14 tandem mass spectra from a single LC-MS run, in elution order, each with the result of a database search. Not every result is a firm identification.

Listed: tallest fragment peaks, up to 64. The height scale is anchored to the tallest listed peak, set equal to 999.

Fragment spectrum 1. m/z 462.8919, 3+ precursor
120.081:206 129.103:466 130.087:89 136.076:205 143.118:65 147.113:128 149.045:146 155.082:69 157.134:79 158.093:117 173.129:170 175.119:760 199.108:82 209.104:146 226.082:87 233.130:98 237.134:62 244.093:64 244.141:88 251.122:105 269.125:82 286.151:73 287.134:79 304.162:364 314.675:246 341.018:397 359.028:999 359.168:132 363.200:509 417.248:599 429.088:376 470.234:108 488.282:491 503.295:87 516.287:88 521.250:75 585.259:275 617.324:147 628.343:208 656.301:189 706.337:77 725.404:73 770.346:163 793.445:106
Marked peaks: none
Peptide matches: unidentified

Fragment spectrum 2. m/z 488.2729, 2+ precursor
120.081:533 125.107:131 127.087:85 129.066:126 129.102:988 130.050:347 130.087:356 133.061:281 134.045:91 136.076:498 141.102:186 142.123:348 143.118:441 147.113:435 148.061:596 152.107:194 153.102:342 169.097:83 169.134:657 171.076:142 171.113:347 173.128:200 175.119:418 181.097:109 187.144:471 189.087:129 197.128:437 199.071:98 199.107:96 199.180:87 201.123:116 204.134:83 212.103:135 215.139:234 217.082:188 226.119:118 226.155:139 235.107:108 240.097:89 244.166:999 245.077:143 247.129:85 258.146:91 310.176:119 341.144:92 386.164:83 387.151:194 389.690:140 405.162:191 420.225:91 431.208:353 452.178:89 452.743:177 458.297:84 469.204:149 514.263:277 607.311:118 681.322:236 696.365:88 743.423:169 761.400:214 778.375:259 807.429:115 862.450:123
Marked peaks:
mz,ion
129.10,y1-H2O
130.09,y1-NH3
147.11,y1
187.14,a2
197.13,b2-H2O
215.14,b2
226.16,y2-H2O
244.17,y2
405.16,int TSTD
458.30,y4
761.40,y7
862.45,y8
Peptide matches:
#1 LTSTDTIPK | likely, 80%
#2 other | unlikely, 20%

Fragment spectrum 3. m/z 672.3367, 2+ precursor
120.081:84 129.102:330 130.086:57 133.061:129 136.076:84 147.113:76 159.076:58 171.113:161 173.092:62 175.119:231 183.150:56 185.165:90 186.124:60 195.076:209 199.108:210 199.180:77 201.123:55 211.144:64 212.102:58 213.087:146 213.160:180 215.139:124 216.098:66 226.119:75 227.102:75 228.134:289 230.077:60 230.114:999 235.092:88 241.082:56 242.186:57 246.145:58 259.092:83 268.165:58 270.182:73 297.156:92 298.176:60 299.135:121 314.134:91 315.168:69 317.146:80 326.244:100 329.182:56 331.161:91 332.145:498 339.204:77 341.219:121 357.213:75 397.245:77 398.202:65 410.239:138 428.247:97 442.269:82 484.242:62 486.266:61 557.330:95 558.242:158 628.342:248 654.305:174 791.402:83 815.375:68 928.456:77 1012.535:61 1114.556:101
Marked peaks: none
Peptide matches: not identified

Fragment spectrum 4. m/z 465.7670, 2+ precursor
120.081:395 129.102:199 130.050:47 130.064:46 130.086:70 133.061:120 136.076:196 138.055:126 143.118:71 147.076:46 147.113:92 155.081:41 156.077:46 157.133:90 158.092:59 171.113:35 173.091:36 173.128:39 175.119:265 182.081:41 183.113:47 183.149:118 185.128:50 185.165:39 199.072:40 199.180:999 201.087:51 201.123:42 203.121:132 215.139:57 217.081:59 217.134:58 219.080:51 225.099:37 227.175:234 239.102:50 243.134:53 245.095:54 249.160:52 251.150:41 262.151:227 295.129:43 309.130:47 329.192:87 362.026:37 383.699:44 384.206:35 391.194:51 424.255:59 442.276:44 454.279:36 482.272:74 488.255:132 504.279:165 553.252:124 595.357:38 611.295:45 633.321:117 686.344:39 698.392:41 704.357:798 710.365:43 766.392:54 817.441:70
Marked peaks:
mz,ion
157.13,int IA-CO
158.09,y1-NH3
173.09,int AE-CO
175.12,y1
185.13,int IA
199.07,int ES-H2O
199.18,a2
201.09,int AE
215.14,int EL-CO
217.08,int ES
227.18,b2
243.13,int EL
262.15,y2
391.19,y3
504.28,y4
633.32,y5
686.34,y6-H2O
704.36,y6
817.44,y7
Peptide matches:
#1 LIAELESR | confident, 99%
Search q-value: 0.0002 | From protein: Surfeit locus protein 1 (Surf1, P09925) | Residues the ladder does not order: none

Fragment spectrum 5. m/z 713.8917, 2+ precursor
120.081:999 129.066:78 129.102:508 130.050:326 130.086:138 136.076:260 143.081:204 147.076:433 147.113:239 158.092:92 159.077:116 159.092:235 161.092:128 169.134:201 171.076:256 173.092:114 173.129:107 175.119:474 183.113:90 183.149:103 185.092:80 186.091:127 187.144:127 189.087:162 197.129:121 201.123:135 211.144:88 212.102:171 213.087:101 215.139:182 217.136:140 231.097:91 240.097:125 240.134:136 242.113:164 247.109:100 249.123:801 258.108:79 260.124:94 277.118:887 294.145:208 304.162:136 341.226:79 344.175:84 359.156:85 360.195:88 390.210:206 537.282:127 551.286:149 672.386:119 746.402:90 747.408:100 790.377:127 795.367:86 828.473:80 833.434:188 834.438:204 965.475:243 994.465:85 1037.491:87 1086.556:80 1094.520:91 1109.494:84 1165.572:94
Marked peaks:
mz,ion
158.09,y1-NH3
159.09,imm(W)
175.12,y1
341.23,b3
344.18,y2-NH3
672.39,y5
828.47,y7
834.44,b8-H2O
1086.56,y9
Peptide matches:
#1 IAREEGVPTLWR | probable, 90%
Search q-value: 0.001 | From protein: Mitochondrial 2-oxoglutarate/malate carrier protein (Slc25a11, Q9CR62) | Residues the ladder does not order: I1-R3, G6-V7, P8-W11

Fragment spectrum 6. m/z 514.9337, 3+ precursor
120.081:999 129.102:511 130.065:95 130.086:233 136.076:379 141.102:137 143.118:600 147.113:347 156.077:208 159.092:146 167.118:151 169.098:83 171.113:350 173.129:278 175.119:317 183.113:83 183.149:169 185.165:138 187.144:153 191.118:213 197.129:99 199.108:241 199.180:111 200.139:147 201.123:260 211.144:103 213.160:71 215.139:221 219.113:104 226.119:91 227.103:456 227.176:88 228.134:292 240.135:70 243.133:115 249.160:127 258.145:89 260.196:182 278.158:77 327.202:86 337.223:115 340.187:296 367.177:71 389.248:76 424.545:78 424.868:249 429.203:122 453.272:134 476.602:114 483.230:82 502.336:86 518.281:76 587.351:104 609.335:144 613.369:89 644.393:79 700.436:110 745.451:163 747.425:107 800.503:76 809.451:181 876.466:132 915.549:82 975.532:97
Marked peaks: none
Peptide matches: unknown

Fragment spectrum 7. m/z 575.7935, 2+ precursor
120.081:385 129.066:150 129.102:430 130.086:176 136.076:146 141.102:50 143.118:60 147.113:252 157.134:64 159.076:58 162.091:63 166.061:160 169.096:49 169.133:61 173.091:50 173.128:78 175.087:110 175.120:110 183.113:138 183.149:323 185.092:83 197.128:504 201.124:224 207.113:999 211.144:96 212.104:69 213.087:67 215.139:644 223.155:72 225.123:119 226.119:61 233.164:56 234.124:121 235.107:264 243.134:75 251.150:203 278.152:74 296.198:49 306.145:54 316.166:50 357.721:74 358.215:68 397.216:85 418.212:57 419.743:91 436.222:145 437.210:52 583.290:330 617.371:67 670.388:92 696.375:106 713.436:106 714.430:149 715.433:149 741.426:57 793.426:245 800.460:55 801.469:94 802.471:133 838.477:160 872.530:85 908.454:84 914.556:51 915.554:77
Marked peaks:
mz,ion
120.08,imm(F)
129.10,y1-H2O
130.09,y1-NH3
147.11,y1
215.14,a2
225.12,b2-H2O
243.13,b2
278.15,y2
306.15,int FGT
397.22,y7^2+
418.21,y4-H2O
436.22,y4
583.29,y5
696.38,y6
793.43,y7
908.45,y8
Peptide matches:
#1 EIDPIFGTMK | confident, 99%
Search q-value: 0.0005 | From protein: Amino acid transporter heavy chain SLC3A1 (Slc3a1, Q91WV7) | Residues the ladder does not order: E1-I2, G7-T8

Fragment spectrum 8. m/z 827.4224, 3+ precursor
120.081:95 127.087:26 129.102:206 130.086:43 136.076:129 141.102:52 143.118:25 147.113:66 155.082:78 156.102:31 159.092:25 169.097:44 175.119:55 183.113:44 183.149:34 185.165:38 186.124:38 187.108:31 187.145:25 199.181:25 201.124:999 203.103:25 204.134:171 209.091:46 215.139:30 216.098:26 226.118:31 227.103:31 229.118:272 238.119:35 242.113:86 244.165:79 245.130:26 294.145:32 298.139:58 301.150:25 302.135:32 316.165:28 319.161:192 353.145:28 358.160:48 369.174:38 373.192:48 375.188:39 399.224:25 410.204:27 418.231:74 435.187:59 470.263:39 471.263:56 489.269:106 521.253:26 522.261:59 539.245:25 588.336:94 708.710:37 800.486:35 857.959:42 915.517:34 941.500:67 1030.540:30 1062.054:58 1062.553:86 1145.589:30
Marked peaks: none
Peptide matches: no reliable match

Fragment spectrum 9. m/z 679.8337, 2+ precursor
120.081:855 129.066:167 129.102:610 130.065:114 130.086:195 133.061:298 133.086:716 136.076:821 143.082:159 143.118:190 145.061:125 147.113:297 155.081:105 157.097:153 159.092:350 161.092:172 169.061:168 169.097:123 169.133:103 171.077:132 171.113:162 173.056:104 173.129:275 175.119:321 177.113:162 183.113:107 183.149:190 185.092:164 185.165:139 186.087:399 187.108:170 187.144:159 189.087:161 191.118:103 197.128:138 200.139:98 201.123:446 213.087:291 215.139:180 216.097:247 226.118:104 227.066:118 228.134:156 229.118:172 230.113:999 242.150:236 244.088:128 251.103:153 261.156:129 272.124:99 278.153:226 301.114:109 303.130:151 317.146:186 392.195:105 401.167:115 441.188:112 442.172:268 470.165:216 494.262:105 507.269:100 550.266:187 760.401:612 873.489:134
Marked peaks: none
Peptide matches: unassigned

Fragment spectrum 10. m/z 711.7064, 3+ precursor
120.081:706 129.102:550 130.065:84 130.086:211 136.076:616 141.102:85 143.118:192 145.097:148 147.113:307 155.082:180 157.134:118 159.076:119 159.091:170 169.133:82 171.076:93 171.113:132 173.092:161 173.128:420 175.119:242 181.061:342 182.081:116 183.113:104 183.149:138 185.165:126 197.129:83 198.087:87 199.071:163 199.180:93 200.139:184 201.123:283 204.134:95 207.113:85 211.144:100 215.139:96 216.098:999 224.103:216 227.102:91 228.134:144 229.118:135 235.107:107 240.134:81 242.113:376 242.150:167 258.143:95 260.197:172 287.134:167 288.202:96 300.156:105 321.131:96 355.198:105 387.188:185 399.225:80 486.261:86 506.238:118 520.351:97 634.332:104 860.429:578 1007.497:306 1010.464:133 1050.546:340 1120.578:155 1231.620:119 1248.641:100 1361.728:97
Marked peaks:
mz,ion
120.08,imm(F)
129.10,y1-H2O
130.09,y1-NH3
147.11,y1
198.09,b2-H2O
199.07,b2-NH3
204.13,y2
216.10,b2
240.13,int SGI-H2O
258.14,int SGI
287.13,b3
300.16,int GIE
355.20,int PEK
387.19,int SGIE
399.23,int GIEV
506.24,y5
634.33,y6
860.43,y8
1007.50,y9
1120.58,y10
1231.62,y11-NH3
1248.64,y11
1361.73,y12
Peptide matches:
#1 SQASGIEVIQLFPEKGNMGK | confident, 99%
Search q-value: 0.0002 | From protein: Apoptosis-inducing factor 1, mitochondrial (Aifm1, Q9Z0X1) | Residues the ladder does not order: S1-Q2, S4-V8, P13-E14, G16-M18

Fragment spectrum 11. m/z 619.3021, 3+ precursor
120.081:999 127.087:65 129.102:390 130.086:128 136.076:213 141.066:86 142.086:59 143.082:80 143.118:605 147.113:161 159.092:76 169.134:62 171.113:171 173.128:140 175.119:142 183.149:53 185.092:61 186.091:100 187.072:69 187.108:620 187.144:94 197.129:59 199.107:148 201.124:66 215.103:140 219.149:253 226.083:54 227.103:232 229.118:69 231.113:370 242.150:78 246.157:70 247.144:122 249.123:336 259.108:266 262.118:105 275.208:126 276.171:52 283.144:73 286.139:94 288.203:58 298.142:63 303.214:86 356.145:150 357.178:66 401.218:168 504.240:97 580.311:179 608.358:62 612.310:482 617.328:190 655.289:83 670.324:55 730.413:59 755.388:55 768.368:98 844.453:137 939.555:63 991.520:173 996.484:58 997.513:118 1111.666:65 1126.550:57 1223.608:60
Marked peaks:
mz,ion
120.08,imm(F)
129.10,y1-H2O
130.09,y1-NH3
147.11,y1
159.09,imm(W)
242.15,int GIA
249.12,a2
259.11,b2-H2O
275.21,y2
356.15,int PEE
357.18,int GIAD
580.31,y9-CH4SO^2+
608.36,y4
612.31,y9^2+
755.39,y5
997.51,y7
1126.55,y8
1223.61,y9
Peptide matches:
#1 EFGIADPEEIM[+15.9949]WFKK | confident, 99%
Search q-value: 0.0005 | From protein: Peroxisomal acyl-coenzyme A oxidase 1 (Acox1, Q9R0H0) | Residues the ladder does not order: E1-D6, E9-I10, W12-F13

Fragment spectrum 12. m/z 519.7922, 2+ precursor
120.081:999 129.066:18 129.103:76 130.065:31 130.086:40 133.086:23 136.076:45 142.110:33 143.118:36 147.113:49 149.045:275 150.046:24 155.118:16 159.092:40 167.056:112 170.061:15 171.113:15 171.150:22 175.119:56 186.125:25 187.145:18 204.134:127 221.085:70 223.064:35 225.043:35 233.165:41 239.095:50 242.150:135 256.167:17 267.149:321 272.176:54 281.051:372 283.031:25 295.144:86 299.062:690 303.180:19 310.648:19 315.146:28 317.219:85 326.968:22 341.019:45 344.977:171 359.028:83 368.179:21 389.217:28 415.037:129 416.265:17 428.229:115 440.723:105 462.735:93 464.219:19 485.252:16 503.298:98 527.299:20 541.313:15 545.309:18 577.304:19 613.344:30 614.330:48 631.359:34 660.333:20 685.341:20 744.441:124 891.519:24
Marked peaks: none
Peptide matches: unknown

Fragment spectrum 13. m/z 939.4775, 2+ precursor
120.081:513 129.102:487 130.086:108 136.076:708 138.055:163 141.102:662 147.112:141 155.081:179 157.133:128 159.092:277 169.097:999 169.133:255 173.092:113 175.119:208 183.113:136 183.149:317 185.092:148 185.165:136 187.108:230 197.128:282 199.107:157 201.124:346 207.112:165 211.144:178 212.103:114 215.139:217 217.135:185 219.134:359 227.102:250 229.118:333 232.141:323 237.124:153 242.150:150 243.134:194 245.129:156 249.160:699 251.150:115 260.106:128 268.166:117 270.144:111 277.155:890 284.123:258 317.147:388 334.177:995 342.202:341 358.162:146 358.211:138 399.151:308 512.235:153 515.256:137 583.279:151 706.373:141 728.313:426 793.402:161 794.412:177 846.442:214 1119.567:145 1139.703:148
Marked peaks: none
Peptide matches: unknown

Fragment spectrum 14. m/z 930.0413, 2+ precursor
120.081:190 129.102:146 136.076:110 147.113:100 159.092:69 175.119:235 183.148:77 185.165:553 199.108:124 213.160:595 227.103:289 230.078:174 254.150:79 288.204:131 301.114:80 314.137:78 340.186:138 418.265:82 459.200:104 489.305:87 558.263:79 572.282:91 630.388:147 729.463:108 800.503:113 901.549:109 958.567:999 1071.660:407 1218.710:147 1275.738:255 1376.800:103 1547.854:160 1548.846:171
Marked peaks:
mz,ion
120.08,imm(F)
175.12,y1
185.17,a2
213.16,b2
288.20,y2
630.39,y5
729.46,y6
800.50,y7
901.55,y8
958.57,y9
1071.66,y10
1218.71,y11
1275.74,y12
1376.80,y13
1547.85,y16
1548.85,y16 13C
Peptide matches:
#1 VLVGGGTGFIGTAVTQLLR | confident, 99%
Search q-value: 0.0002 | From protein: Epimerase family protein SDR39U1 (Sdr39u1, Q5M8N4) | Residues the ladder does not order: V1-L2, T15-L17

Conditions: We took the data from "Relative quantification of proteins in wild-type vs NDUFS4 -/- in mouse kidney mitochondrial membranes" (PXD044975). Organism of origin: Mus musculus. Cleaved with trypsin. Setup: Q Exactive HF, HCD.